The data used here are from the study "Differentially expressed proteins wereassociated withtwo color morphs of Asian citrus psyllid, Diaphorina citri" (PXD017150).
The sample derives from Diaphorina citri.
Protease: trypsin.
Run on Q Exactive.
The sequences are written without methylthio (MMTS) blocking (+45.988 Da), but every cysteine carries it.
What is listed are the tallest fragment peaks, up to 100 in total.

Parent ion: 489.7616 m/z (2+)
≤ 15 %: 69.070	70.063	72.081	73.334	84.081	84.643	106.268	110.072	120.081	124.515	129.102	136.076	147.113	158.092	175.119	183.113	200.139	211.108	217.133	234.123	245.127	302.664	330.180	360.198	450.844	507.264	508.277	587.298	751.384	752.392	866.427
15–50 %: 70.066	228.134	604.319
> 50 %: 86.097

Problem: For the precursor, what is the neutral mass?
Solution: 977.509 Da, from (m/z − 1.00728) × 2.

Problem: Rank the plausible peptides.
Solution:
#1 INFPFNAR (confidence 0.99)

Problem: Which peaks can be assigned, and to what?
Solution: imm. L/I = 86.097 | b2 = 228.134 | y5 = 604.319 | imm. P = 70.066 | y5^2 = 302.664 | imm. F = 120.081 | y4 = 507.264 | y6 = 751.384 | b2-NH3 = 211.108 | y1 = 175.119 | a2 = 200.139 | int FP-CO = 217.133 | y3 = 360.198 | y5-NH3 = 587.298 | int FP = 245.127 | y1-NH3 = 158.092